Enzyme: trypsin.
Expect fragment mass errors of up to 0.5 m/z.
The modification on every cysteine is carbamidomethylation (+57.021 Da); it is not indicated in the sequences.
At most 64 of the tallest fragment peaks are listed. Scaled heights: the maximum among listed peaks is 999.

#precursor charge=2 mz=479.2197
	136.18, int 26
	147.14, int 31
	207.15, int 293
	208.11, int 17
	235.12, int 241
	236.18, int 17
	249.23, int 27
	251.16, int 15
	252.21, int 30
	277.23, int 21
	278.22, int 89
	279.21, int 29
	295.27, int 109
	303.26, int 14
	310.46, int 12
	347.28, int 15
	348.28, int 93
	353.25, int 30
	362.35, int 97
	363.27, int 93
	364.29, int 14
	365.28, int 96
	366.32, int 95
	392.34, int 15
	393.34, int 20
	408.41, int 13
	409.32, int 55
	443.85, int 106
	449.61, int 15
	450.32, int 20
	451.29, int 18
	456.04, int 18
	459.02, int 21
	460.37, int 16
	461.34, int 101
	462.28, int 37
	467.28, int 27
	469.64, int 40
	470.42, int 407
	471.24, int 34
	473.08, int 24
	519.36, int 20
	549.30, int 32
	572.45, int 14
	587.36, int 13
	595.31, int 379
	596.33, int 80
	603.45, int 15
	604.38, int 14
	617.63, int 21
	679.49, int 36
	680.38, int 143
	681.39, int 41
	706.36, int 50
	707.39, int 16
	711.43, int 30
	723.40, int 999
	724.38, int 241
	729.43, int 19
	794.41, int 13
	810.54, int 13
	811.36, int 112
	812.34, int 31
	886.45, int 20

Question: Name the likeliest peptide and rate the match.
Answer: AYQWMMK - 99%

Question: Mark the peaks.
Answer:
immonium Y: 136.18
y(1): 147.14
a(2): 207.15
b(2): 235.12
y(2): 278.22
y(5)++: 362.35
b(3): 363.27
b(3) M+1: 364.29
y(3): 409.32
y(6)++: 443.85
precursor-H2O++: 470.42
b(4): 549.30
y(4): 595.31
y(4) M+1: 596.33
b(5): 680.38
b(5) M+1: 681.39
y(5)-NH3: 706.36
y(5)-NH3 M+1: 707.39
y(5): 723.40
y(5) M+1: 724.38
b(6): 811.36
b(6) M+1: 812.34

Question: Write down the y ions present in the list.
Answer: y1, y2, y3, y4, y5 and y6.